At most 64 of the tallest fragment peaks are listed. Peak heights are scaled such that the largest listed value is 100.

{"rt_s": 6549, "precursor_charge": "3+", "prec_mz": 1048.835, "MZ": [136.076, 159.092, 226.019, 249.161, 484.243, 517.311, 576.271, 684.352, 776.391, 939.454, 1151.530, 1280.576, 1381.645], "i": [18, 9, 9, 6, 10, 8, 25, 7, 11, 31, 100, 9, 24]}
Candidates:
  YLPSLADLSSISC(+57.02)WGLTEPDYGSDASALR | 0.60
Assignments:
y5 517.311
y8 776.391
y9 939.454
y11 1151.530
y11²⁺ 576.271
y12 1280.576
a2 249.161
internal PSLAD 484.243
imm Y 136.076
imm W 159.092

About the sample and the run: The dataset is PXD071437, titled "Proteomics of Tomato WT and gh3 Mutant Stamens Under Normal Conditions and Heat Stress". Source organism: Solanum lycopersicum. Proteins were subjected to digestion with trypsin. The spectra were recorded on Q Exactive.